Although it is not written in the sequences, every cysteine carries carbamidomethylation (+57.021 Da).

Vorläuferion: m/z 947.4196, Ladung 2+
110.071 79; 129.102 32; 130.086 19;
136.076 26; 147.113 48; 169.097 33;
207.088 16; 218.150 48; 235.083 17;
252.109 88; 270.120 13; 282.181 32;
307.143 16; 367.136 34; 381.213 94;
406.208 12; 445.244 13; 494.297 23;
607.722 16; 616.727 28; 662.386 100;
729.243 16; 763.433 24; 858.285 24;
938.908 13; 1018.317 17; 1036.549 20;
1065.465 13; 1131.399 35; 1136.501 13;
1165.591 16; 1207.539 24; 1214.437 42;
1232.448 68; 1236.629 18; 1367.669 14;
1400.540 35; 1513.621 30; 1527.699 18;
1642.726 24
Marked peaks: y1+ = 147.113 | y2+ = 218.150 | y3+ = 381.213 | y4+ = 494.297 | y6+ = 662.386 | y7+ = 763.433 | y9+ = 1036.549 | y10+ = 1165.591 | y11+ = 1236.629 | y12+ = 1367.669 | y13+ = 1527.699 | y14+ = 1642.726 | b2+ = 252.109 | b3+ = 367.136 | b6+ = 729.243 | b7+ = 858.285 | b8+ = 1018.317 | b9+ = 1131.399 | b10+ = 1232.448 | b10++ = 616.727 | b12+ = 1400.540 | b13+ = 1513.621 | y1-H2O+ = 129.102 | y1-NH3+ = 130.086 | b2-NH3+ = 235.083 | b10-H2O+ = 1214.437 | b10-H2O++ = 607.722 | precursor-NH3++ = 938.908 | PA internal = 169.097 | PAI internal = 282.181 | PAIY internal = 445.244 | immonium H = 110.071 | immonium Y = 136.076
Matches:
#1 HNN[Deamidated]CMAECLTPAIYAK | 0.99
Theoretical neutral mass: 1892.8219 Da
Bond coverage: 13 of 15
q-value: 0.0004
Stretches of unproven order: H1-N2, P11-A12

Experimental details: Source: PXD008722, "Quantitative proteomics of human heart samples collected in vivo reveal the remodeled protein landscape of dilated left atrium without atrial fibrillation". Sample from Homo sapiens. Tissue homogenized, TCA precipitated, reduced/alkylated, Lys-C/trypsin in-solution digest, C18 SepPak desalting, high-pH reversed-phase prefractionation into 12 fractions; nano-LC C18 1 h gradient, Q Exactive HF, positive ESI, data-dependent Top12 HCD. Protease: trypsin. The peptide ions were fragmented by HCD.